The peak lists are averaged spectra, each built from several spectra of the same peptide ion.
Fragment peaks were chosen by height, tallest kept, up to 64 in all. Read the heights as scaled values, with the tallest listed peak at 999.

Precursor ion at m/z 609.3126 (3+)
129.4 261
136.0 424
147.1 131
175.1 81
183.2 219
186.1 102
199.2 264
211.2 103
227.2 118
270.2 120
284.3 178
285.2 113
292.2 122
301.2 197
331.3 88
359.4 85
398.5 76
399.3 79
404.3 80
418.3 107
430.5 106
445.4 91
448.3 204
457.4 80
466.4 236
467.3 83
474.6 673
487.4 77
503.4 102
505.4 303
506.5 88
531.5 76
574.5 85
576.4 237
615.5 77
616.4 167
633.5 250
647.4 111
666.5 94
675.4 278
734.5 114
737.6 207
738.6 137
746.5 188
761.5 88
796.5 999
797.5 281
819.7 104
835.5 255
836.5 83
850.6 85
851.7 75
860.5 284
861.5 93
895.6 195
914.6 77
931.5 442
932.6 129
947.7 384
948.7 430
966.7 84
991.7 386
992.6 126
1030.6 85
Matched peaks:
imm. Y 136.0
y1+ 147.1
b2+ 301.2
y3+ 331.3
y4+ 418.3
b3+ or y8++ 448.3
b8-H2O++ 457.4
b8++ 466.4
y5-H2O+ 487.4
y5+ 505.4
y5+ 13C 506.5
b4+ or y11++ 576.4
y6-H2O+ 615.5
y6-NH3+ 616.4
y6+ 633.5
a5+ 647.4
b5+ 675.4
b6+ 746.5
y7+ 796.5
y7+ 13C 797.5
b7+ 860.5
b7+ 13C 861.5
y8+ 895.6
b8-NH3+ 914.6
b8+ 931.5
b8+ 13C 932.6
y9+ 966.7
b9+ 1030.6
Best match: YHFQVANAVYQSSLAK [99%]
Modified residues: none
Monoisotopic mass: 1824.9159 Da
Order not shown by the fragments: Y1-H2, F3-V5, L14-A15

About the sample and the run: Derived from Zea mays. The fragments were produced by HCD. The fragment scans are low resolution (about ±0.5 m/z).